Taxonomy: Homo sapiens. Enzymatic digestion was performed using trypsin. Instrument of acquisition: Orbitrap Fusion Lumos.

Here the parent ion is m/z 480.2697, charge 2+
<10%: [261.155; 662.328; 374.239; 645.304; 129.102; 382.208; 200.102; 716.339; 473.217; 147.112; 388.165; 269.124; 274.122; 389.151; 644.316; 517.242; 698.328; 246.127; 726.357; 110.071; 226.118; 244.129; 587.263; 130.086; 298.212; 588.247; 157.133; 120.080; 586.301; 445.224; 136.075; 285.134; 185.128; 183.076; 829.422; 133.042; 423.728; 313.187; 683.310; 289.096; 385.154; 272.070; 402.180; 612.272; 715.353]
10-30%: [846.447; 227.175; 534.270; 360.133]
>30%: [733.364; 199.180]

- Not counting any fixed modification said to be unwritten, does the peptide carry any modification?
  Yep: carbamidomethylation on C5.

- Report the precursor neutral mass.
  958.525 Da; that is (m/z − 1.00728) times 2.

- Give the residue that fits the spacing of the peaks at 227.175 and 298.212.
  Delta = 71.037; match: alanine (A) (residue mass 71.037).

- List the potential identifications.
  IIAQC[Carbamidomethyl]LNK (99%)

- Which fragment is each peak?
  129.102,y1-H2O
130.086,y1-NH3
133.042,immonium C(cam)
147.112,y1
157.133,IA-CO internal
185.128,IA internal
199.180,a2
200.102,AQ internal
227.175,b2
244.129,y2-NH3
246.127,C[Carbamidomethyl]L-CO internal
261.155,y2
274.122,C[Carbamidomethyl]L internal
289.096,QC[Carbamidomethyl] internal
298.212,b3
313.187,IAQ internal
360.133,AQC[Carbamidomethyl] internal
374.239,y3
388.165,C[Carbamidomethyl]LN internal
402.180,QC[Carbamidomethyl]L internal
423.728,y7 2+
473.217,IAQC[Carbamidomethyl] internal
517.242,y4-NH3
534.270,y4
586.301,b5
645.304,y5-NH3
662.328,y5
716.339,y6-NH3
733.364,y6
829.422,y7-NH3
846.447,y7

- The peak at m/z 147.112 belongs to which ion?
  It is y1 at m/z 147.112: the last residue (K), charge 1+.

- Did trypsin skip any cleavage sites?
  It has none.

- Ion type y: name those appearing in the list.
  y1, y2, y3, y4, y5, y6 and y7.

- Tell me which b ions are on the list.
  b2, b3 and b5.